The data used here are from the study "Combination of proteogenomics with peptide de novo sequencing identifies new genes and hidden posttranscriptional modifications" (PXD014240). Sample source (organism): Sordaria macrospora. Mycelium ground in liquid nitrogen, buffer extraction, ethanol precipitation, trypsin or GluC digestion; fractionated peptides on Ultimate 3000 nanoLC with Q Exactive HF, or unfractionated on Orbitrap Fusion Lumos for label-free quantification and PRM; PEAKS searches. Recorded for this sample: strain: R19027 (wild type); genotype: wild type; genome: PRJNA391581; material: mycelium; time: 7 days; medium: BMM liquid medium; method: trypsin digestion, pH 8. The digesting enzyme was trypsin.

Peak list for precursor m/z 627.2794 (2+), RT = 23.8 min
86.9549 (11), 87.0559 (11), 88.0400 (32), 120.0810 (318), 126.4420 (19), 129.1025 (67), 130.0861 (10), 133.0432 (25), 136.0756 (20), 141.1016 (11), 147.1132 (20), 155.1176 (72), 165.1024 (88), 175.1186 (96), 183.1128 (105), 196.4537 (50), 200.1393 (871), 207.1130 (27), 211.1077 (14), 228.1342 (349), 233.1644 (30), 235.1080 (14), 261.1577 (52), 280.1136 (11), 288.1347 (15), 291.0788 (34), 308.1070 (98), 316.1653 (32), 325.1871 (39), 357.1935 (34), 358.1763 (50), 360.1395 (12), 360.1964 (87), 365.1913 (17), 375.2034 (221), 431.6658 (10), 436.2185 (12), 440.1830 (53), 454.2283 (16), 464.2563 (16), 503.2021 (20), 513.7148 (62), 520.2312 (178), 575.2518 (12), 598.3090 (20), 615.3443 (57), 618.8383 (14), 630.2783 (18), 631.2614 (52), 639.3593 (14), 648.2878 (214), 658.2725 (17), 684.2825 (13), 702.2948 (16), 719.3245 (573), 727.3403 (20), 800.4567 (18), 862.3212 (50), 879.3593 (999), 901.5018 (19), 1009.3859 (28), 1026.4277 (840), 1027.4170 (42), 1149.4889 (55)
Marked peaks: 175.1186 [y1 +R], 360.1964 [y3 +GQ], 520.2312 [y4 +C[+57.0215]], 648.2878 [y5 +Q], 719.3245 [y6 +A], 879.3593 [y7 +C[+57.0215]], 440.1830 [y7^2+], 1026.4277 [y8 +F], 513.7148 [y8^2+], 228.1342 [b2 +NL], 375.2034 [b3 +F], 503.2021 [y4-17], 631.2614 [y5-17], 702.2948 [y6-17], 862.3212 [y7-17], 431.6658 [y7-17^2+], 1009.3859 [y8-17], 211.1077 [b2-17], 357.1935 [b3-18], 358.1763 [b3-17], 87.0559 [a1], 200.1393 [a2], 233.1644 [internal LF-28], 261.1577 [internal LF], 280.1136 [internal FC[+57.0215]-28], 308.1070 [internal FC[+57.0215]], 120.0810 [F immonium], 133.0432 [C(cam) immonium]
Peptide call: NLFC[+57.0215]AQC[+57.0215]GQR
Match confidence: very strong
Modified residues: carbamidomethylation on C4 and carbamidomethylation on C7
Calculated monoisotopic mass: 1252.5441 Da
Precursor mass error: +0.1 ppm
Matched intensity: 84%
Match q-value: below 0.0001
Protein: NAD(+) diphosphatase (SMACR_06704, A0A8S8ZWD5)
Location: 242-251
Precursor neutral mass: 1252.544 Da